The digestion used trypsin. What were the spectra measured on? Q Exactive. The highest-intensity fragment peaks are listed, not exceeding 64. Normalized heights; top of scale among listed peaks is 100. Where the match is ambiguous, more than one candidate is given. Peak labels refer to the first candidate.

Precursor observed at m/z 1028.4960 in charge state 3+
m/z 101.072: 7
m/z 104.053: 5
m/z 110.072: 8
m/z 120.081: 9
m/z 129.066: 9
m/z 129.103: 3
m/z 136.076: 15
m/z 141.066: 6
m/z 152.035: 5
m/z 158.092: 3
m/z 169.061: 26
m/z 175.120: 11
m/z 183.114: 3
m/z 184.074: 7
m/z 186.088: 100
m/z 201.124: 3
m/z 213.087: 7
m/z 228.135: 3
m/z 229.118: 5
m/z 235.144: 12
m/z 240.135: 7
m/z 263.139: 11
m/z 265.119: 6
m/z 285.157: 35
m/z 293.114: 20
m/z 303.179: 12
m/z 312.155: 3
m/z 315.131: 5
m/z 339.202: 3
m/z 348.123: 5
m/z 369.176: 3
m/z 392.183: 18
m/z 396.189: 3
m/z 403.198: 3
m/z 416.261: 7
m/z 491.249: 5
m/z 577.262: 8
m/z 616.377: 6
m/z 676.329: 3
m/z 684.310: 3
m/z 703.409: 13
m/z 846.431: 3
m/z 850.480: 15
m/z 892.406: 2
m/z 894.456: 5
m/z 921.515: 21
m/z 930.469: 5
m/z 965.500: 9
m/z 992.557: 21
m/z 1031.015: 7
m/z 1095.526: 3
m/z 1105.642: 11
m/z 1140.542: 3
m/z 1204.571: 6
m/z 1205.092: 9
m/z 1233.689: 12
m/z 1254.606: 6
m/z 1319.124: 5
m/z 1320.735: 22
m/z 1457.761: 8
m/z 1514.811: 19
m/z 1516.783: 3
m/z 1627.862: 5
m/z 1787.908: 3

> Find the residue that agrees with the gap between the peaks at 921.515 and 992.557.
Delta = 71.042; match: alanine (A) (residue mass 71.037).

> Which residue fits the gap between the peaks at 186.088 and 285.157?
Observed difference: 99.069. Matching residue: valine (V). Residue mass: 99.068.

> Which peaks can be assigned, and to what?
immonium Q 101.072, immonium M 104.053, immonium H 110.072, immonium F 120.081, GA internal 129.066, immonium Y 136.076, a2+ 158.092, b2-NH3+ 169.061, y1+ 175.120, SL-H2O internal 183.114, b2+ 186.088, SL internal 201.124, QV internal 228.135, EV internal 229.118, VY-CO internal 235.144, VY internal 263.139, YE-CO internal 265.119, b3+ 285.157, YE internal 293.114, y3+ 303.179, MSE internal 348.123, VYE internal 392.183, y4+ 416.261, VYEV internal 491.249, b5+ 577.262, y6+ 616.377, b6+ 676.329, y7+ 703.409, y8+ 850.480, y17++ 894.456, y9+ 921.515, y19++ 965.500, y10+ 992.557, y20++ 1031.015, y21++ 1095.526, y11+ 1105.642, y23++ 1204.571, y12+ 1233.689, y13+ 1320.735, y14+ 1457.761, y15+ 1514.811, y16+ 1627.862, y17+ 1787.908

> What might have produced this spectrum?
GQVYEVMSEMAAC[+57.0215]LGHSQLAAFSSLLGAR
ID confidence: 99%

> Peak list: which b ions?
b2, b3, b5 and b6.

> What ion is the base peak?
The ion observed at m/z 186.088 is b2+. It represents the first 2 residues (GQ), charge 1+.

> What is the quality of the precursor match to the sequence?
Compared with the calculated m/z (1028.4964), the error amounts to -0.4 ppm.

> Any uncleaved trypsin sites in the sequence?
Count: 0.